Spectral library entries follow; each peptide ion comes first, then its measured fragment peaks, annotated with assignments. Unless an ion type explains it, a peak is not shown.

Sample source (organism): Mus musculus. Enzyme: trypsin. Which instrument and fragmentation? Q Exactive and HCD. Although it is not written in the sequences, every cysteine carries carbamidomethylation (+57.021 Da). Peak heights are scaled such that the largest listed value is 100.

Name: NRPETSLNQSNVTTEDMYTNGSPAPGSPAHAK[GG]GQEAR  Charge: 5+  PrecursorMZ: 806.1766
346.125	2	internal-TED
447.172	2	internal-TTED
456.730	2	b8++
473.907	23	y13+++
497.246	2	b4
520.761	8	b9++
529.937	11	y15+++
555.272	2	b10-H2O++
560.276	4	y5
564.275	5	b10++
589.805	8	y10++
598.291	5	b5
612.286	5	b11-H2O++
612.789	8	b11-NH3++
621.297	4	b11++
633.321	4	y11++
661.830	7	y12++
670.832	21	b12++
685.332	7	b6
701.345	5	y13-H2O++
710.357	100	y13++
712.846	4	b13-NH3++
745.875	12	y14++
785.895	4	y15-NH3++
794.402	92	y15++
798.410	18	b7
837.923	7	y16++
866.428	10	y17++
873.448	6	y7
885.399	5	b16-NH3++
893.919	9	b16++
912.462	13	b8
923.452	11	y18++
959.422	2	b17++
965.468	4	y19-NH3++
973.963	8	y19++
1040.508	7	b9
1055.513	2	y20++
1056.010	5	y20++ isotope
1127.549	5	b10
1170.037	2	y22-NH3++
1178.596	8	y10
1241.588	4	b11
1340.660	7	b12
1419.707	7	y13
Match probability: 0.99

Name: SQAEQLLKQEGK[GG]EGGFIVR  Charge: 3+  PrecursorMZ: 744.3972
175.119	32	y1
199.071	12	b2-NH3
214.154	10	internal-QL-CO
216.097	100	b2
242.150	33	internal-QL
287.135	33	b3
329.145	24	internal-QAE
387.272	9	y3
416.178	9	b4
442.231	9	internal-AEQL
538.798	7	y9++
544.232	7	b5
591.358	10	y5
648.382	52	y6
657.318	8	b6
658.335	7	y11-H2O++
731.392	62	y12++
777.427	70	y7
787.938	36	y13++
844.483	16	y14++
899.993	30	y15-NH3++
908.501	24	y15++
964.010	12	y16-H2O++
973.022	32	y16++
1008.546	82	y17++
1076.581	33	y9
1205.623	21	y10
1333.681	23	y11
1461.773	12	y12
Match probability: 0.99

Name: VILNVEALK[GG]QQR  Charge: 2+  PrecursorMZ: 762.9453
175.119	21	y1
185.165	80	a2
186.123	15	internal-NV-CO
199.181	4	internal-IL-CO
200.139	4	internal-LN-CO
213.159	84	b2
214.118	14	internal-NV
227.175	4	internal-IL
228.134	38	internal-LN
303.177	15	y2
326.243	15	b3
327.202	15	internal-LNV
341.218	9	internal-ILN
412.292	4	a4
431.236	30	y3
440.287	23	b4
456.246	4	internal-LNVE
539.355	10	b5
543.303	5	y8++
591.817	4	y9-NH3++
600.326	5	y9++
648.352	3	y10-NH3++
656.867	4	y10++
673.375	30	y4
786.457	22	y5
857.495	47	y6
969.510	3	y7-NH3
986.535	100	y7
1085.607	34	y8
1182.609	10	y9-NH3
1199.643	42	y9
1295.697	5	y10-NH3
1296.697	5	y10-NH3 isotope
1312.726	26	y10
1313.737	34	y10 isotope
Match probability: 0.99